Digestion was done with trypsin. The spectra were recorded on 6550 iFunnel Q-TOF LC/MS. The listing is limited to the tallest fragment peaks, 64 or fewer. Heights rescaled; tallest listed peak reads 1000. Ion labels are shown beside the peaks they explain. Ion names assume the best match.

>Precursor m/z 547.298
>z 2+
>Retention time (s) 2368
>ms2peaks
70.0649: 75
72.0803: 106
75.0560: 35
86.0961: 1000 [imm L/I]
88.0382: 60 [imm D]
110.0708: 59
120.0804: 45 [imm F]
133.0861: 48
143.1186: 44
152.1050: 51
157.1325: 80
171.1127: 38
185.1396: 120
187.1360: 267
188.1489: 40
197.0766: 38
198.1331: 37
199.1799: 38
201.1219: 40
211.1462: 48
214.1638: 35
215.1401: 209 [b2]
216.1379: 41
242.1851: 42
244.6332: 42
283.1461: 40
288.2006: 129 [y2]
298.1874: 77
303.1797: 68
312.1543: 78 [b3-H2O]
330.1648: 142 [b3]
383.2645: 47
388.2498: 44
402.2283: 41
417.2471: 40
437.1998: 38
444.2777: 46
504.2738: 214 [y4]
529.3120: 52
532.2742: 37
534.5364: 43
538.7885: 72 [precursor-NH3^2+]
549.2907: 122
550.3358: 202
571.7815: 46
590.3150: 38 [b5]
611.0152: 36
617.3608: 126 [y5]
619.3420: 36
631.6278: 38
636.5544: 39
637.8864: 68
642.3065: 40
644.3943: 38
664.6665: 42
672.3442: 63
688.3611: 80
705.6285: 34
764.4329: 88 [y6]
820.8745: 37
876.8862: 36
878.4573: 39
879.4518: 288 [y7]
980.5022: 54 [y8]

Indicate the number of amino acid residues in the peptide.
It has 9 residues.

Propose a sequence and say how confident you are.
LTDFLTDIR [99%]

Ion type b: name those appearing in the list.
b2, b3 and b5.

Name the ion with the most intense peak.
The signal at m/z 86.0961 corresponds to imm L/I, namely the immonium ion of leucine or isoleucine.